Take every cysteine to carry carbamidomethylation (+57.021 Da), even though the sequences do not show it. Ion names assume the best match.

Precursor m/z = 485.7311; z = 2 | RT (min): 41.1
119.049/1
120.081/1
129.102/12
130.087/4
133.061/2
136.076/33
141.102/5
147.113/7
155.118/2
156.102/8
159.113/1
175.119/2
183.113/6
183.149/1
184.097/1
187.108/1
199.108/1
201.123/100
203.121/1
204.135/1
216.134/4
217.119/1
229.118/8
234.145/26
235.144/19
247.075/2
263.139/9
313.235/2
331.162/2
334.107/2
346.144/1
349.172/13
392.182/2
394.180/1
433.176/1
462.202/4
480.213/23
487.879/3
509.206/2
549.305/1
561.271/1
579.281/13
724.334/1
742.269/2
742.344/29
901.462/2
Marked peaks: 147.11 is y1 +K | 234.15 is y2 +S | 349.17 is y3 +D | 480.21 is y4 +M | 579.28 is y5 +V | 742.34 is y6 +Y | 229.12 is b2 +DI | 392.18 is b3 +Y | 129.10 is y1-H2O | 130.09 is y1-NH3 | 216.13 is y2-H2O | 217.12 is y2-NH3 | 331.16 is y3-H2O | 462.20 is y4-H2O | 561.27 is y5-H2O | 724.33 is y6-H2O | 201.12 is a2 | 235.14 is int(YV-CO) | 247.08 is int(MD) | 263.14 is int(YV) | 334.11 is int(MDS) | 346.14 is int(VMD) | 394.18 is int(YVM) | 433.18 is int(VMDS) | 509.21 is int(YVMD) | 136.08 is imm. Y
Possible sequences:
#1 DIYVMDSK - almost certain
Precursor error: -0.1 ppm
Explained intensity: 87%
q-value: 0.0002
Observed mass: 969.448 Da
Residues the ladder does not order: D1-I2

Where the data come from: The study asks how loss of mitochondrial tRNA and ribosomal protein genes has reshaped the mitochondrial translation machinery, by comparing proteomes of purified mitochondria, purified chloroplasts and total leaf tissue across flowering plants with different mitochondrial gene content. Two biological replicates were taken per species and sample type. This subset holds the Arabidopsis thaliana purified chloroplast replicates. Percoll-gradient chloroplasts from rosette leaves; lysis with PreOmics iST buffer, S-trap trypsin digestion; nanoLC (EASY-nLC 1200, Aurora 25 cm C18, 160 min gradient) on Q Exactive HF, positive ESI, data-dependent top-12 MS/MS; label-free quantification. Conditions of this sample: organism: Arabidopsis thaliana; strain: Col-0; material: purified chloroplasts from rosette leaves; time: about 9 weeks after sowing; medium: potting mix, short day (10 h light); extract: PreOmics iST lysis, S-trap tryptic digest. Proteins were digested with trypsin. The instrument in this experiment was Q Exactive HF; ions were fragmented by HCD.